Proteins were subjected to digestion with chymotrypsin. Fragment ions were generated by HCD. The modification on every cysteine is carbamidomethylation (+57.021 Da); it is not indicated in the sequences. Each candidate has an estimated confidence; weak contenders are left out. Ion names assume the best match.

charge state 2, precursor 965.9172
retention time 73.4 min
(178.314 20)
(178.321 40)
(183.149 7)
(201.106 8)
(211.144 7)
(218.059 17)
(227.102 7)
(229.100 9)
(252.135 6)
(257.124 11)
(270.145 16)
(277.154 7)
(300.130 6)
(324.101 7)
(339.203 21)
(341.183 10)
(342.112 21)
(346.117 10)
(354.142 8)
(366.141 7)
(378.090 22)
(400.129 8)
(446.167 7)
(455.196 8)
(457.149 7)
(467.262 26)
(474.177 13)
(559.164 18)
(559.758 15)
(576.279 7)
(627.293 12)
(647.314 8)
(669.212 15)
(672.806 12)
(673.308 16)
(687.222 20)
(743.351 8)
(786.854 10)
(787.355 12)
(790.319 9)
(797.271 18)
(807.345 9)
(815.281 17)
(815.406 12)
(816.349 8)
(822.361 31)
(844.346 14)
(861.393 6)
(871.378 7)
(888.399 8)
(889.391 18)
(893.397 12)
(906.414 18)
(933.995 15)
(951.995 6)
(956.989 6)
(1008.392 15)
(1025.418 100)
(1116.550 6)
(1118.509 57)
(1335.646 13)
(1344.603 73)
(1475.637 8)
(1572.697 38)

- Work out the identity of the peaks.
  y2 342.112, y4 559.164, y5 687.222, y6 815.281, y8 1025.418, b2 277.154, b5 576.279, b6 647.314, b7 807.345, b8 906.414, b10 1116.550, y2-H2O 324.101, y8-NH3 1008.392, b7-NH3 790.319, b8-H2O 888.399, b8-NH3 889.391, b14-NH3 1572.697, int GQA 257.124, int NGQ 300.130, int PIQ 339.203, int QCG 346.117, int CGC 378.090, int PIQQ 467.262, int QQCG 474.177, int PIQQC 627.293

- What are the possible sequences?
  {"LYNGQACVPIQQCGCY": 0.99}

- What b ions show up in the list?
  b2, b5, b6, b7, b8 and b10.

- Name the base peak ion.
  m/z: 1025.418 | Ion: y8 | Description: the last 8 residues (PIQQCGCY), charge 1+